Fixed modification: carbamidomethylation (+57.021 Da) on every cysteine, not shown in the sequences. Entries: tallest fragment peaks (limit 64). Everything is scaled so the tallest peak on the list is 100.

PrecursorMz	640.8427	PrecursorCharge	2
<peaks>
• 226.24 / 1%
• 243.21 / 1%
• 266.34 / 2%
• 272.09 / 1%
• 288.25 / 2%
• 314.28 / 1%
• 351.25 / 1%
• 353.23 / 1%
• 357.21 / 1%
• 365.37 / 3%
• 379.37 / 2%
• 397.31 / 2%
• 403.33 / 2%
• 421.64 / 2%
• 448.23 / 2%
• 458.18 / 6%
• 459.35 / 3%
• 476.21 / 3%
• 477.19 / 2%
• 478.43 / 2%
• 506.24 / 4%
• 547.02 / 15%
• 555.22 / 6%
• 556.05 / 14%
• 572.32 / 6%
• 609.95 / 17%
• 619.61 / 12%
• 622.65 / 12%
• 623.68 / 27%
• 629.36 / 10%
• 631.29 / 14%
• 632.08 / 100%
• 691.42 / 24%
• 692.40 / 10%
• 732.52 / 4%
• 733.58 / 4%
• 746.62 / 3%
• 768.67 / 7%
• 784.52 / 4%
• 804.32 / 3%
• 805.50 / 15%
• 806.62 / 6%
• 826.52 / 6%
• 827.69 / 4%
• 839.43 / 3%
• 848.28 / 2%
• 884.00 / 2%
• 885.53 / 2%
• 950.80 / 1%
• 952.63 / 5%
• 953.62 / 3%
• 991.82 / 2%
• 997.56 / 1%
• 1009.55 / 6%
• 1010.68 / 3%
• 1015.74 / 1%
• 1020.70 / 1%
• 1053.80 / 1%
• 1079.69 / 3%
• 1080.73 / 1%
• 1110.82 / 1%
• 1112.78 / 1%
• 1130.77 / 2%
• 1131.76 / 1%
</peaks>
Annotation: 632.08 (prec-H2O++); 691.42 (y6); 547.02 (y10-H2O++); 805.50 (y7); 556.05 (y10++); 692.40 (y6 M+1); 572.32 (b6-H2O); 1009.55 (y9); 806.62 (y7 M+1); 458.18 (b5-H2O); 952.63 (y8); 784.52 (b8-NH3); 476.21 (b5); 1010.68 (y9 M+1); 953.62 (y8 M+1); 1130.77 (b11); 1131.76 (b11 M+1)
What it could be:
- LGTGFNPNTLDK[+4.0251] (99%)
PTMs: a SILAC label on K12
Calculated mass: 1279.6710 Da
Precursor mass error: -0.1 ppm
Intensity explained: 54%
Backbone bonds with an ion: 6 of 11
Protein: Dedicator of cytokinesis protein 7 (DOCK7, Q96N67)
Organism: Homo sapiens
Neutral mass: 1279.671 Da
Order not fixed by the main ion series: L1-G2, P7-D11

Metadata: Organism of origin: Homo sapiens. Sample conditions: strain: Flp-In T-REx 293; material: cells; time: 3 h induction. The digestion used trypsin. The experiment used LTQ Orbitrap Elite as its mass spectrometer. Fragment tolerance: 0.5 m/z.